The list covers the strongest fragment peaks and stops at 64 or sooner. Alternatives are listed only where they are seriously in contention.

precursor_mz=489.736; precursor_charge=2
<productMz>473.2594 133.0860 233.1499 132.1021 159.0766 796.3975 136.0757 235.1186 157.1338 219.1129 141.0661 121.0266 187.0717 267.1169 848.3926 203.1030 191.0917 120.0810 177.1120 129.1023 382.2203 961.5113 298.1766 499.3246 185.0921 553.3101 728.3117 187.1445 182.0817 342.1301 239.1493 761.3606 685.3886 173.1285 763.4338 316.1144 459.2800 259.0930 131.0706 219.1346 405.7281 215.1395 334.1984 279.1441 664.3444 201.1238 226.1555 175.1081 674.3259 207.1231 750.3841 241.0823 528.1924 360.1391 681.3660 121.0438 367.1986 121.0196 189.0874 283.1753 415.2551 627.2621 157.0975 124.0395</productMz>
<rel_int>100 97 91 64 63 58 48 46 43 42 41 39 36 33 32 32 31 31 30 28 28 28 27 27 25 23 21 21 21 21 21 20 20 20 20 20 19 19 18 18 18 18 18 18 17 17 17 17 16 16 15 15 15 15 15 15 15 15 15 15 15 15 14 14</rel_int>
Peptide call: GEEETVTTL [99%]
Modifications: none | Theoretical neutral mass: 977.4553 Da | Matched intensity: 23% | Backbone bonds with an ion: 5 of 8 | Taxon: Homo sapiens | Measured neutral mass: 977.457 Da | Stretches of unproven order: G1-E2, E4-V6
Peak labels: 132.1021 y1 | 233.1499 y2 | 334.1984 y3 | 187.0717 b2 | 316.1144 b3 | 215.1395 y2-H2O | 415.2551 y4-H2O | 528.1924 b5-H2O | 627.2621 b6-H2O | 728.3117 b7-H2O | 159.0766 a2 | 342.1301 int. EET-H2O | 360.1391 int. EET

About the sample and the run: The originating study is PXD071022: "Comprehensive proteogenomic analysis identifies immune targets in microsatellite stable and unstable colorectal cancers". The biological material was derived from Homo sapiens. Conditions of this sample: material: primary tumor tissue (colon); clinical group: colorectal adenocarcinoma; extract: HLA class I peptides (W6/32 immunoprecipitation). A protease was not used on the sample before the peptides were measured. Instrument = Orbitrap Ascend.